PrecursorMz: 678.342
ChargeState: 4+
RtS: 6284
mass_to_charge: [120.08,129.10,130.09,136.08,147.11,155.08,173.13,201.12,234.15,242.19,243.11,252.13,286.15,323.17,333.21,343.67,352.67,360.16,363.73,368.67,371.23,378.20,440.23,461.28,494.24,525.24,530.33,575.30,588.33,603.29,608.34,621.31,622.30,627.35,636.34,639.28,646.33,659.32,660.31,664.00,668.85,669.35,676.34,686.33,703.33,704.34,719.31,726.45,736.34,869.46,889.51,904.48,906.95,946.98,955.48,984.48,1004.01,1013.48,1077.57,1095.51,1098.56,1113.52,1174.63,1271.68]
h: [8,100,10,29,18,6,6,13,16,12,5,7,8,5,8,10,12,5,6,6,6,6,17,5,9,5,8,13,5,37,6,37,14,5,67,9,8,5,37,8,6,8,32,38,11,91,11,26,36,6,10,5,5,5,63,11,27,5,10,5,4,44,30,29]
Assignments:
y1+ +K: 147.11
y5+: 530.33
y7+ +PV: 726.45
y7++: 363.73
y8+ +Y: 889.51
y10+ +GM: 1077.57
y11+ +P: 1174.63
y12+ +P: 1271.68
y12++: 636.34
y18++: 906.95
y19++ +P: 955.48
y20++ +P: 1004.01
b2+ +RE: 286.15
b4+ +PG: 440.23
b5+ +Y: 603.29
b6+ +T: 704.34
b6++: 352.67
y1-H2O+: 129.10
y1-NH3+: 130.09
y19-NH3++: 946.98
b6-H2O+: 686.33
b6-H2O++: 343.67
a5+: 575.30
a6+: 676.34
internal-PG: 155.08
internal-VT-CO: 173.13
internal-VT: 201.12
internal-NQ: 243.11
internal-PPG: 252.13
internal-PPGA: 323.17
internal-PPGAGN: 494.24
internal-PGAGNQ: 525.24
immonium Y: 136.08
Likeliest peptide: REPGYTPPGAGNQNPPGMYPVTGPKK
ID confidence: confident
Chemical formula: C120H184N34O36S | Calculated mass: 2709.3333 Da | Intensity explained: 68% | Bond coverage: 13 of 25 | Protein match: Lipoma-preferred partner (LPP, Q93052) | Residues: 328-353 | Organism: Homo sapiens
Further peaks fit a co-eluting peptide: IKEDNFFQVSK/2 at m/z 677.86, with y2+ 234.15, b2+ 242.19, y3+ 333.21, b3+ 371.23, y5+ 608.34, y7+ 869.46, y8+ 984.48, y9+ 1113.52

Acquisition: The specimen is from Homo sapiens. Sample conditions: material: cell line; strain: OVISE. The sample was digested using trypsin. Precursors were fragmented using HCD.